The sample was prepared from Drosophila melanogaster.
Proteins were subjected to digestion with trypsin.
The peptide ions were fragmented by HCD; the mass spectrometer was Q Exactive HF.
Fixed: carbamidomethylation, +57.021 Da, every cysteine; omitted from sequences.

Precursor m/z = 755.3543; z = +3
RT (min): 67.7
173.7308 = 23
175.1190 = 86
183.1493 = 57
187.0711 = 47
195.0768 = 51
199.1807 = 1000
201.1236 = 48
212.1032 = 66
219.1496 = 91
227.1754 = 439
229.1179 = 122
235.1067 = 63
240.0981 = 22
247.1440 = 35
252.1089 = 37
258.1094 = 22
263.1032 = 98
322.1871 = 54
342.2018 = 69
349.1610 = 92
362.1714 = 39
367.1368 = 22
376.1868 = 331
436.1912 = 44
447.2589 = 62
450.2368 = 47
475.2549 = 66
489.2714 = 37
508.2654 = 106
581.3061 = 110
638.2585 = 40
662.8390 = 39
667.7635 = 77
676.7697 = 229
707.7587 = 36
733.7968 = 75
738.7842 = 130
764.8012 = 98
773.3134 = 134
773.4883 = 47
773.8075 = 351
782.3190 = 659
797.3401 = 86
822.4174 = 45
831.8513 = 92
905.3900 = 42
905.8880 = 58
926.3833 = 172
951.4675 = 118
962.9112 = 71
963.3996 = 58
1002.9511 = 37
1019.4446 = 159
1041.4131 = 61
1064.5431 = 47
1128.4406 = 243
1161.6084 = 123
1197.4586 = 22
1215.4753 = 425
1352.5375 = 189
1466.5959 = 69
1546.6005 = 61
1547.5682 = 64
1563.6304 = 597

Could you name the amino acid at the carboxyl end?
R, that is, arginine.

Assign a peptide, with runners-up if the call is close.
* IILDFVPNHSSDECEWFR (near certain)

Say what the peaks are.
[(175.1190, "y1"), (322.1871, "y2"), (508.2654, "y3"), (797.3401, "y5"), (926.3833, "y6"), (1041.4131, "y7"), (1128.4406, "y8"), (1215.4753, "y9"), (1352.5375, "y10"), (676.7697, "y10^2"), (1466.5959, "y11"), (733.7968, "y11^2"), (1563.6304, "y12"), (782.3190, "y12^2"), (831.8513, "y13^2"), (905.3900, "y14^2"), (962.9112, "y15^2"), (1019.4446, "y16^2"), (227.1754, "b2"), (1197.4586, "y9-18"), (667.7635, "y10-18^2"), (1546.6005, "y12-17"), (773.3134, "y12-18^2"), (773.8075, "y12-17^2"), (199.1807, "a2"), (201.1236, "int(LD-28)"), (212.1032, "int(PN)"), (219.1496, "int(FV-28)"), (229.1179, "int(LD)"), (235.1067, "int(DF-28)"), (247.1440, "int(FV)"), (252.1089, "int(NH)"), (263.1032, "int(DF)"), (342.2018, "int(ILD)"), (349.1610, "int(PNH)"), (362.1714, "int(DFV)"), (376.1868, "int(LDF)"), (436.1912, "int(PNHS)"), (475.2549, "int(LDFV)"), (489.2714, "int(ILDF)"), (638.2585, "int(PNHSSD)"), (905.8880, "y14^2 isotope")]
Probable co-eluting peptide: GEYPLECVLTMAK (2+, m/z 755.87): b2 187.0711, y4 450.2368, y7 822.4174, y8 951.4675, y9 1064.5431, y10 1161.6084